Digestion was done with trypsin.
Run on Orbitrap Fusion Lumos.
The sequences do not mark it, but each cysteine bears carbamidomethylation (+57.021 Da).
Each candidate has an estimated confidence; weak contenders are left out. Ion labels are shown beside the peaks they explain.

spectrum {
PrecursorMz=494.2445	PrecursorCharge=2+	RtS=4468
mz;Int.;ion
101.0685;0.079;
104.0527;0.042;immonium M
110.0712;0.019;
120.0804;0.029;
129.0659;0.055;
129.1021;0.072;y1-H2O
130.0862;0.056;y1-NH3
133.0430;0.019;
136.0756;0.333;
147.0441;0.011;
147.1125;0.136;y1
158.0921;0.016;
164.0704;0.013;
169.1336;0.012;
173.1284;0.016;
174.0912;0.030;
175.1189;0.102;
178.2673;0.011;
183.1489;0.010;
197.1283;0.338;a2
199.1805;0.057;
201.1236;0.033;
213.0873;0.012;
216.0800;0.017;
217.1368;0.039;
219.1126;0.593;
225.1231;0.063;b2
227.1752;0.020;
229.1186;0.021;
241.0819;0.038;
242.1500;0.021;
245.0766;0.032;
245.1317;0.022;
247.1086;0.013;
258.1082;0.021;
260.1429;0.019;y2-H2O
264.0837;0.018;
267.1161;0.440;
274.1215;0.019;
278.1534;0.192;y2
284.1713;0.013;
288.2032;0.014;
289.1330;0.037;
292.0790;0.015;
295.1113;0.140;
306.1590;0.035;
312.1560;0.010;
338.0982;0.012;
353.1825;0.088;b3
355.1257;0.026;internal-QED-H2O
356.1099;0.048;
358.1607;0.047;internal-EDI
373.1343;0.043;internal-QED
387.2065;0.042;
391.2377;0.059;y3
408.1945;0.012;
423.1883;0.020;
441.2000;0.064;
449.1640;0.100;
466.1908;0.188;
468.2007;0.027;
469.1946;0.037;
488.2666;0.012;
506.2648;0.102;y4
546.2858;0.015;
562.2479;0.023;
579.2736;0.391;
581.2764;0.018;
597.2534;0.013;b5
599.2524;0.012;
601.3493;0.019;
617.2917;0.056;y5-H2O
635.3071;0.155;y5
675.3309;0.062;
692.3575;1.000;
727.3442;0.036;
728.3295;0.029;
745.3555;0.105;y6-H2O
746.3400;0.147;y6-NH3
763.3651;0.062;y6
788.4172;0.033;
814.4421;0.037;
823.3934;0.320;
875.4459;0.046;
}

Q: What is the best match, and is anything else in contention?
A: [Gln->pyro-Glu]-QIQEDIMK
P(correct): 99%
Alternatives: n/a
Likely co-fragmented peptide: YMLLCMR, charge 2, m/z 493.73; its peaks: 175.1189 is y1 | 295.1113 is b2 | 306.1590 is y2 | 408.1945 is b3 | 466.1908 is y3 | 579.2736 is y4 | 692.3575 is y5 | 823.3934 is y6